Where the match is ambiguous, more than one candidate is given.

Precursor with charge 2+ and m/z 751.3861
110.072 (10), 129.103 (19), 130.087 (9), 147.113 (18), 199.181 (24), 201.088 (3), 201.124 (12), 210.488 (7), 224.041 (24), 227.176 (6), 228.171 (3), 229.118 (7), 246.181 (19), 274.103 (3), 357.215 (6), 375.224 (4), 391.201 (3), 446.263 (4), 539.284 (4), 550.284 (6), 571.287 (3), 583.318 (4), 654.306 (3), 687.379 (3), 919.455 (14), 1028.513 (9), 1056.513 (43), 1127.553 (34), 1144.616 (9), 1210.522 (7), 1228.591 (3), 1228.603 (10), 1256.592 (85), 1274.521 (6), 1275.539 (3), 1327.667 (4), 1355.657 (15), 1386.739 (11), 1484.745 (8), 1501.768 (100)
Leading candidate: DLEYRIEHAEVK [very strong, 99%]
Modified residues: none
Theoretical neutral mass: 1500.7573 Da
Precursor mass error: +0.3 ppm
Backbone bonds with an ion: 8 of 11
Protein: Uncharacterized acyl--CoA ligase YtcI (ytcI, C0SPB0)
Position in protein: 105-116
Observed mass: 1500.758 Da
Peak assignments: 1501.768 -> p, 1256.592 -> b10, 1056.513 -> b8, 1127.553 -> b9, 129.103 -> y1-H2O, 246.181 -> y2, 147.113 -> y1, 1355.657 -> b11, 919.455 -> b7, 201.124 -> a2, 1386.739 -> y11, 110.072 -> imm(H), 1228.603 -> a10, 1028.513 -> a8, 130.087 -> y1-NH3, 1144.616 -> y9, 229.118 -> b2, 357.215 -> y3-H2O, 375.224 -> y3, 583.318 -> y5, 1327.667 -> a11, 446.263 -> y4, 228.171 -> y2-H2O, 201.088 -> internal AE

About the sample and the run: This one is from Bacillus subtilis subsp. subtilis str. 168. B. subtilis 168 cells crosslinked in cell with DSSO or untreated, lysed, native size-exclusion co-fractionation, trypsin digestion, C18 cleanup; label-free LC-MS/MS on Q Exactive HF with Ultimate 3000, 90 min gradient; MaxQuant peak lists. The enzyme used for digestion was trypsin.